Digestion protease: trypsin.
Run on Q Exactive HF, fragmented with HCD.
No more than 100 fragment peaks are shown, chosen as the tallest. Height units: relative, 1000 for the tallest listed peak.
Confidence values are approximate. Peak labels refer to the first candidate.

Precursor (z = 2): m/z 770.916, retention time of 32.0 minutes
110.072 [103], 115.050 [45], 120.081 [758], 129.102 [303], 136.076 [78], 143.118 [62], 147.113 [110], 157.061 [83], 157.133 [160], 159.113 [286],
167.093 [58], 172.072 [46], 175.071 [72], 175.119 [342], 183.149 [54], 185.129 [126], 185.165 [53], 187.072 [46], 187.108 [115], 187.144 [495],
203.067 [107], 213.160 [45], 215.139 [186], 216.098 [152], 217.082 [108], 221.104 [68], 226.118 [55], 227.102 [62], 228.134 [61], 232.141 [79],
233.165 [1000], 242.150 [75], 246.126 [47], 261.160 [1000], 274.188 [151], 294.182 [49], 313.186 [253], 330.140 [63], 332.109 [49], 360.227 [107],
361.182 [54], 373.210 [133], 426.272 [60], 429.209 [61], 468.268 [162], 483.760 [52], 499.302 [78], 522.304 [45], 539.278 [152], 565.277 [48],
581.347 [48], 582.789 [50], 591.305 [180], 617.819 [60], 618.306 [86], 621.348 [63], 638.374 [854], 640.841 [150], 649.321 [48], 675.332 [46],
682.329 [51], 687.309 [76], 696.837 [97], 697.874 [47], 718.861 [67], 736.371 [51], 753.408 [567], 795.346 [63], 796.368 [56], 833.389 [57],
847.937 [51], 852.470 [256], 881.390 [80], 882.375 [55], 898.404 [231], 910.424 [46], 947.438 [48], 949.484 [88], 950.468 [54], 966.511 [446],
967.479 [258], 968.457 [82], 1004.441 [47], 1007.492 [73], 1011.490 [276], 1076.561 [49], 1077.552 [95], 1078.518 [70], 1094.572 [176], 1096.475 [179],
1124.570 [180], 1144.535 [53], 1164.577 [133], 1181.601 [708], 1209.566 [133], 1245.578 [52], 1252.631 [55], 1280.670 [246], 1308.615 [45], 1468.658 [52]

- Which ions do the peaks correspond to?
  175.12 = y1 | 274.19 = y2 | 468.27 = y3 | 581.35 = y4 | 638.37 = y5 | 852.47 = y7 | 966.51 = y8 | 483.76 = y8++ | 1094.57 = y9 | 1181.60 = y10 | 591.31 = y10++ | 1280.67 = y11 | 640.84 = y11++ | 261.16 = b2 | 360.23 = b3 | 621.35 = y5-NH3 | 736.37 = y6-NH3 | 949.48 = y8-NH3 | 1076.56 = y9-H2O | 1077.55 = y9-NH3 | 539.28 = y9-NH3++ | 1164.58 = y10-NH3 | 582.79 = y10-NH3++ | 233.17 = a2 | 159.11 = int VS-CO | 185.17 = int LV-CO | 187.11 = int VS | 213.16 = int LV | 216.10 = int SQ | 330.14 = int SQN | 429.21 = int VSQN | 110.07 = imm H | 120.08 = imm F

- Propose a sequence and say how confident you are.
  FLVSQNVDGLH[+57.0215]VR (probable, 90%)

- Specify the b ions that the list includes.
  b2 and b3.

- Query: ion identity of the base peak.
  Peak at m/z 233.165, assigned a2: the first 2 residues (FL), charge 1+, minus CO.

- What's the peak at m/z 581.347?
  That's y4 at m/z 581.347, in other words the last 4 residues (LHVR), charge 1+.